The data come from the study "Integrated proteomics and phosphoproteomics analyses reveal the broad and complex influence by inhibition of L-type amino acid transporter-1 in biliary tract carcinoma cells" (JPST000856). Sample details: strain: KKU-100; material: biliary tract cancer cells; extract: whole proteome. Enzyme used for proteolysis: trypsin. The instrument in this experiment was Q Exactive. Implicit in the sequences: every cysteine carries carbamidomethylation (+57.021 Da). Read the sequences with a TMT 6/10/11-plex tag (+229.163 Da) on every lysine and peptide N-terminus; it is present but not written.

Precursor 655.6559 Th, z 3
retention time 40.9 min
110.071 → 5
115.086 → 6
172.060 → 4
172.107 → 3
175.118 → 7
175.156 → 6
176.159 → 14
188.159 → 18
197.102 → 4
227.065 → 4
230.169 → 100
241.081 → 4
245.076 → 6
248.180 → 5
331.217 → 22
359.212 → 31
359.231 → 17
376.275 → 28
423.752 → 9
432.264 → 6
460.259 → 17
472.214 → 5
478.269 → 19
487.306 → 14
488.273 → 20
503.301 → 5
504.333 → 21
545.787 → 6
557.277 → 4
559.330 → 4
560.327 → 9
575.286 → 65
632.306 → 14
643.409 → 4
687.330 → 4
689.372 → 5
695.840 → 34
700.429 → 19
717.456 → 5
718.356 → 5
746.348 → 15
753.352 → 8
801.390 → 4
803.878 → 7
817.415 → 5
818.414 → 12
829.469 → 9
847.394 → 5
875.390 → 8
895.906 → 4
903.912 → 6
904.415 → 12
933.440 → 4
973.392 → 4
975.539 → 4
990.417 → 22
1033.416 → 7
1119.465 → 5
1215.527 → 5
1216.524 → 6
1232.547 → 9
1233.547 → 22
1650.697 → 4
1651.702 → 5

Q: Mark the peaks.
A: int ED-H2O (227.065); intact tag (230.169); int ED (245.076); a1 (331.217); b1 (359.212); y4++ (359.231); y1 (376.275); y5++ (423.752); a2 (432.264); b2 (460.259); int EEGR (472.214); y2-NH3 (487.306); y6++ (488.273); y2 (504.333); y7++ (545.787); b3-H2O (557.277); b3 (575.286); b4 (632.306); y3-NH3 (643.409); y10-NH3++ (687.330); y10++ (695.840); y4-NH3 (700.429); y4 (717.456); a5 (718.356); b5 (746.348); y11++ (753.352); y12++ (803.878); y5-NH3 (829.469); a6 (847.394); b6 (875.390); b7-NH3 (973.392); y6 (975.539); b7 (990.417); b8 (1119.465)

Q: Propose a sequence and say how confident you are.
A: ETN(deam)GNEDEEGRQK
Assignment confidence: almost certain, 99%

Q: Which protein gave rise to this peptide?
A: Probable ATP-dependent RNA helicase DDX23 (DDX23, Q9BUQ8), residues 224 to 236.